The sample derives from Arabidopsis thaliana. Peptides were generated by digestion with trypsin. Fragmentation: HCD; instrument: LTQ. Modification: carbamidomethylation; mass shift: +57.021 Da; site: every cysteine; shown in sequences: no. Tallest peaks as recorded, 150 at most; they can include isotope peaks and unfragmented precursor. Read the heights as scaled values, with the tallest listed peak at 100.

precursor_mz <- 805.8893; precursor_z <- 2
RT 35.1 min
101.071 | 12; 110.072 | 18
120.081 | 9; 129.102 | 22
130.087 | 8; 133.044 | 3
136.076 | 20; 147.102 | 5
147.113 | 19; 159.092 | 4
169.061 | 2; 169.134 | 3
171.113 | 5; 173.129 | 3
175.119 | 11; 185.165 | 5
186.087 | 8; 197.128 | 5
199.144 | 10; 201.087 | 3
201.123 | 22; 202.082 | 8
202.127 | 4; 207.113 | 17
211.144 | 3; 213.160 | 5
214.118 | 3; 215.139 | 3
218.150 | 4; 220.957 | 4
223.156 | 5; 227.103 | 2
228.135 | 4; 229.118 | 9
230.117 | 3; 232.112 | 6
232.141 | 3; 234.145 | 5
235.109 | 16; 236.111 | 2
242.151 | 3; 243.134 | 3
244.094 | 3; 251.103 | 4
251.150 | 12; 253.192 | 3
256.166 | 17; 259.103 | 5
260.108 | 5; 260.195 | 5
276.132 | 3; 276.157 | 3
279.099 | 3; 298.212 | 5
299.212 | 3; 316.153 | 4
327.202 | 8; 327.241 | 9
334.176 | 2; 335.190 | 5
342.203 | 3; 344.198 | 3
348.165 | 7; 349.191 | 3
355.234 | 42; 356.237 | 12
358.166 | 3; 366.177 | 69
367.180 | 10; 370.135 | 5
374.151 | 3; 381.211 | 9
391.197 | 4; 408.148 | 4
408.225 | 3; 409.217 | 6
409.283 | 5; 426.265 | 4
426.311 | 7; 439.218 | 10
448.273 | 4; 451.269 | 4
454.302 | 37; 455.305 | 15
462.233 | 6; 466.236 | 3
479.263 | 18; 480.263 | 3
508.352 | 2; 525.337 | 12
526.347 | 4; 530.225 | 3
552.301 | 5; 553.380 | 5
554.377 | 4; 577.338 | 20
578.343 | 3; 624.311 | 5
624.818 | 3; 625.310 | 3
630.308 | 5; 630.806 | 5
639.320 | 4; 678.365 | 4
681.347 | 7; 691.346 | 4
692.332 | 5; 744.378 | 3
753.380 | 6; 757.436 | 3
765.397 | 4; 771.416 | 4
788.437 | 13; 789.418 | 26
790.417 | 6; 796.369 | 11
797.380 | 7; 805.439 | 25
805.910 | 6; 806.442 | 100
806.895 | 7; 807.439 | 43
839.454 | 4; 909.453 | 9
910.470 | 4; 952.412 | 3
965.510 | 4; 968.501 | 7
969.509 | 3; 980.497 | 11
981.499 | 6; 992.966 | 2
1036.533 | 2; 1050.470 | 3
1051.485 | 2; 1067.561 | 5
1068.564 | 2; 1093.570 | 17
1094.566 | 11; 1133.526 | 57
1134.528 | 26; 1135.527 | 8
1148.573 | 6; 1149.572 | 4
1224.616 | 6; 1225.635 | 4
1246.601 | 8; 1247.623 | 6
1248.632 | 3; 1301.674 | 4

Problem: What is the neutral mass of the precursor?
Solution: Subtract 1.00728 from the m/z and multiply the result by 2: 1609.764 Da.

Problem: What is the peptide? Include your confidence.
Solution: SNGQMLAIN[Deamidated]EIYEK
Conf.: almost certain
Lower-ranked matches: none close

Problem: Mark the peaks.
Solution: 147.113: y1, 276.157: y2, 439.218: y3, 552.301: y4, 681.347: y5, 796.369: y6, 909.453: y7, 980.497: y8, 1093.570: y9, 1224.616: y10, 202.082: b2, 259.103: b3, 129.102: y1-H2O, 130.087: y1-NH3, 370.135: b4-NH3, 101.071: immonium Q, 136.076: immonium Y, 981.499: y8 13C, 1094.566: y9 13C

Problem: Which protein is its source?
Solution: Large ribosomal subunit protein eL20y (RPL18AB, P51418), residues 56 to 69; number of other genes with the same peptide: 2.

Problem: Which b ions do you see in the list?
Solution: b2 and b3.

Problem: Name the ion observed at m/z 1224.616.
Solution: The peak at m/z 1224.616 belongs to y10, i.e. the last 10 residues (MLAINEIYEK), charge 1+.